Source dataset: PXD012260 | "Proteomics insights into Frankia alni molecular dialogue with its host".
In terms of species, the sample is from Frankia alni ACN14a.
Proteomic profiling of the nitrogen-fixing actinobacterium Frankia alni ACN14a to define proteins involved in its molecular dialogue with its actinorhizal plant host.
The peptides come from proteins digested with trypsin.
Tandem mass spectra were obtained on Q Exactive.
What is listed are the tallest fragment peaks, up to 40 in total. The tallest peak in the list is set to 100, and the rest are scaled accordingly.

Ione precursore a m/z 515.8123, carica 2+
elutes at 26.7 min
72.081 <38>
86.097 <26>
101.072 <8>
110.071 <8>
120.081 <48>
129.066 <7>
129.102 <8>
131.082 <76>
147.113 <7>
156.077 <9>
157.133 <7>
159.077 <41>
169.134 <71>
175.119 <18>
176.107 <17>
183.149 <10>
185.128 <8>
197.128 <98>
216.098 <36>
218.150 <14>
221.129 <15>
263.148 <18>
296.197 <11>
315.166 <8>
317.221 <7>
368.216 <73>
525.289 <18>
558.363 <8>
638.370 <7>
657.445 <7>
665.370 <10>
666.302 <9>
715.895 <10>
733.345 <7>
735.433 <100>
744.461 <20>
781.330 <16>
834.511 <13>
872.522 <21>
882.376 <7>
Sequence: VPVPIHVNR - 0.99
Modifications: none; Chemical formula: C47H79N15O11; Calculated mass: 1029.6083 Da; Explained intensity: 52%; Backbone bonds with an ion: 5 of 8; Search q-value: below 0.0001; Organism: Frankia alni; Order not fixed by the main ion series: V1-P2, H6-N8
Peaks accounted for: 175.119 (y1); 525.289 (y4); 263.148 (y4++); 638.370 (y5); 735.433 (y6); 368.216 (y6++); 197.128 (b2); 296.197 (b3); 169.134 (a2); 72.081 (immonium V); 86.097 (immonium L/I); 110.071 (immonium H)
Probably mixed in: SAGASVQLVAK, charge 2, m/z 515.80; its peaks: 147.113 (y1); 159.077 (b2); 216.098 (b3); 218.150 (y2); 317.221 (y3); 558.363 (y5); 744.461 (y7); 872.522 (y9)